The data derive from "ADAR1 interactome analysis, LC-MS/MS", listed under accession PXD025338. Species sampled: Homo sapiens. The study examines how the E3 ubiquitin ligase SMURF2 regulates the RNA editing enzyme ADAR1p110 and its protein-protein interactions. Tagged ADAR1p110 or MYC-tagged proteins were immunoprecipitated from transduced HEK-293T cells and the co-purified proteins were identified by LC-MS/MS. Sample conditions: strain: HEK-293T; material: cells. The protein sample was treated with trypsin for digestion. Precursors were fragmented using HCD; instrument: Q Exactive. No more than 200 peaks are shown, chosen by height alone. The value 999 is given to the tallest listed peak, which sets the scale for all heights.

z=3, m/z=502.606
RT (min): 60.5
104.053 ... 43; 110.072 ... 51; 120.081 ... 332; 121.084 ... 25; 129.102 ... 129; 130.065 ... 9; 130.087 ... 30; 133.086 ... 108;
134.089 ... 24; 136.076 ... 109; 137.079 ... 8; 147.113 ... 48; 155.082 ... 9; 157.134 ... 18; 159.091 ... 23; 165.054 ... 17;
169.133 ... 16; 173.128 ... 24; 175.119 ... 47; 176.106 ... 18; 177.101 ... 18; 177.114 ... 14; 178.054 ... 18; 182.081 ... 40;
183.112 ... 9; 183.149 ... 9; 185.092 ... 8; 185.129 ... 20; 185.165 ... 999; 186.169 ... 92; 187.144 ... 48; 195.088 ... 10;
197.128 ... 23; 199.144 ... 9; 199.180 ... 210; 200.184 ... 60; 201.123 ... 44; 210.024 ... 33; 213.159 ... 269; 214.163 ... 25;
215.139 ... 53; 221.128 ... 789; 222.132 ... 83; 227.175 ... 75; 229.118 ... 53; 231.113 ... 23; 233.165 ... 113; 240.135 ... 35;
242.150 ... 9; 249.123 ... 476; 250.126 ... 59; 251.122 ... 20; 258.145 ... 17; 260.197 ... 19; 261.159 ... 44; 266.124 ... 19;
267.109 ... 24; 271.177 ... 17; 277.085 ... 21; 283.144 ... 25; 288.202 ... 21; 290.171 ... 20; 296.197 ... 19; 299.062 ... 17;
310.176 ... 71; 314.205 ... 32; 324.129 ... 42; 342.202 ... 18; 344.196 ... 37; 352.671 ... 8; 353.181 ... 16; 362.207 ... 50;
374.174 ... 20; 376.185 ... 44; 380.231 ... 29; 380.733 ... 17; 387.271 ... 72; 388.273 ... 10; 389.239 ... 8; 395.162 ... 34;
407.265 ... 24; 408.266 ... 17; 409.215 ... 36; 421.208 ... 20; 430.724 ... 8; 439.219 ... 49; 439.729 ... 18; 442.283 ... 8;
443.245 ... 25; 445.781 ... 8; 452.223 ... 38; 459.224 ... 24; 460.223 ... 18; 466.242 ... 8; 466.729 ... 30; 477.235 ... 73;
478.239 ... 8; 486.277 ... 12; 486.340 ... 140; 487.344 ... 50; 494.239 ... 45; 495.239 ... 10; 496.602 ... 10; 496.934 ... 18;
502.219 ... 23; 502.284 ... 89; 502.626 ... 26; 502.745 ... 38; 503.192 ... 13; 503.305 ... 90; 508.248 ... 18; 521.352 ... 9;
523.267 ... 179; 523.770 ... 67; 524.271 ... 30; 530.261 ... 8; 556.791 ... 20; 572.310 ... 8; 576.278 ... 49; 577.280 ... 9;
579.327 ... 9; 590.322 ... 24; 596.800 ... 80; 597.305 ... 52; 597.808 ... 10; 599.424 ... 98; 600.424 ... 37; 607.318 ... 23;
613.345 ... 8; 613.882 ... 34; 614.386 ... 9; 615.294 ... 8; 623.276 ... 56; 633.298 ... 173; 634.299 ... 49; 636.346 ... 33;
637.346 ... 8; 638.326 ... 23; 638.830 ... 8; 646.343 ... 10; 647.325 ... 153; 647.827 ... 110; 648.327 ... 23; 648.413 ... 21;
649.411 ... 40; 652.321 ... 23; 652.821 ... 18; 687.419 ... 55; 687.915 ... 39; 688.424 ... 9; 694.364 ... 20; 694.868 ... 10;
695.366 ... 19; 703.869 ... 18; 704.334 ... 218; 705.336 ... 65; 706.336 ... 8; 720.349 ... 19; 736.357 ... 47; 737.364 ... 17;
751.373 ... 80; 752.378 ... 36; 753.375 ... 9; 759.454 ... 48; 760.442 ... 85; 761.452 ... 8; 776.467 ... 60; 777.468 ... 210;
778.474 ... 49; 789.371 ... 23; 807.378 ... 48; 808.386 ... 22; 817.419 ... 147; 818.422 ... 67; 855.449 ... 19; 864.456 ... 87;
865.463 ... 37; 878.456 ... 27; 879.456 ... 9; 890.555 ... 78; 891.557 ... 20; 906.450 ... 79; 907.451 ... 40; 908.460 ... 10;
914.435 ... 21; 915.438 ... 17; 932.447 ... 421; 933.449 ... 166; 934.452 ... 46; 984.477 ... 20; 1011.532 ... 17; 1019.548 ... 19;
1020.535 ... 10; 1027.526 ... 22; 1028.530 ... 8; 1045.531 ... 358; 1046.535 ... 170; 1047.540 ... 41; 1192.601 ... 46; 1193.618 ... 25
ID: VITFIDLAGHEKY
Assignment confidence: 99%
Competing matches: none
PTMs: none
Explained intensity: 65%
Species: Homo sapiens
Precursor neutral mass: 1504.796 Da
Peptide ends: one end was not made by the enzyme
Stretches of unproven order: none
Peak identities:
immonium H: 110.072
immonium F: 120.081
immonium F M+1: 121.084
immonium Y: 136.076
immonium Y M+1: 137.079
int(LA-CO): 157.134
y1: 182.081
int(LA): 185.129
a2: 185.165
a2 M+1: 186.169
int(IT-CO): 187.144
int(GH): 195.088
int(IT-H2O): 197.128
int(ID-CO): 201.123
b2: 213.159
b2 M+1: 214.163
int(IT): 215.139
int(TF-CO): 221.128
int(TF-CO) M+1: 222.132
int(ID): 229.118
int(TF-H2O): 231.113
int(FI-CO): 233.165
int(EK-H2O): 240.135
int(LAG): 242.150
int(TF): 249.123
int(TF) M+1: 250.126
int(EK): 258.145
int(FI): 261.159
int(AGH): 266.124
int(HE): 267.109
b3-H2O: 296.197
y2: 310.176
b3: 314.205
int(GHE): 324.129
int(IDL): 342.202
int(ITF-H2O): 344.196
y6++: 352.671
int(ITF): 362.207
int(FID): 376.185
y7++: 409.215
y3-H2O: 421.208
y3: 439.219
int(GHEK): 452.223
y8++: 466.729
int(TFID): 477.235
int(TFID) M+1: 478.239
prec-H2O+++: 496.602
prec-NH3+++: 496.934
y9++: 523.267
y9++ M+1: 523.770
y9++ M+2: 524.271
y4: 576.278
y4 M+1: 577.280
y10++: 596.800
y10++ M+1: 597.305
y10++ M+2: 597.808
y5-H2O: 615.294
y5: 633.298
y5 M+1: 634.299
y11-H2O++: 638.326
y11-H2O++ M+1: 638.830
y11++: 647.325
y11++ M+1: 647.827
y11++ M+2: 648.327
y12++: 703.869
y6: 704.334
y6 M+1: 705.336
y6 M+2: 706.336
y7: 817.419
y7 M+1: 818.422
y8-H2O: 914.435
y8-H2O M+1: 915.438
y8: 932.447
y8 M+1: 933.449
y8 M+2: 934.452
y9-H2O: 1027.526
y9-H2O M+1: 1028.530
y9: 1045.531
y9 M+1: 1046.535
y9 M+2: 1047.540
y10: 1192.601